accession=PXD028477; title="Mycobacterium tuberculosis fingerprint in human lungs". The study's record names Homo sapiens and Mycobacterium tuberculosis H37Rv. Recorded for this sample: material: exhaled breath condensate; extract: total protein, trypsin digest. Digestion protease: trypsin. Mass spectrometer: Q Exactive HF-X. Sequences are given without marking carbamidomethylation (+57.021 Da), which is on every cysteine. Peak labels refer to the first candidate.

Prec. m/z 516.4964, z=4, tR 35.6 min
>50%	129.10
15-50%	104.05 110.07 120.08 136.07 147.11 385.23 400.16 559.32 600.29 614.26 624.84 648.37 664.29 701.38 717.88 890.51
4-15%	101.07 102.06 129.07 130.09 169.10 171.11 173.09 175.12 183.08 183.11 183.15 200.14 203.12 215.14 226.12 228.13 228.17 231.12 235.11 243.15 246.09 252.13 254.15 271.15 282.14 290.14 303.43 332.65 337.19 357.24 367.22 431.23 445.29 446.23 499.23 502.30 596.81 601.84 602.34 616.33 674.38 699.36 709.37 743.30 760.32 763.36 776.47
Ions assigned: y(1) (175.12) | y(5) (664.29) | y(5)(2+) (332.65) | y(6) (763.36) | y(7)(2+) (446.23) | y(10)(2+) (596.81) | b(3) (400.16) | b(4) (499.23) | b(5) (614.26) | b(6) (743.30) | y(5)-CH4SO (600.29) | y(6)-CH4SO (699.36) | a(2) (235.11) | imm. Q (101.07) | imm. E (102.06) | imm. M (104.05) | imm. H (110.07) | imm. F (120.08)
Top hit: DFHVDEQTTVKVPMM[Oxidation]NR, probability 0.50; DFHVDEQTTVKVPM[Oxidation]MNR, probability 0.45
The peaks do not settle the modification site.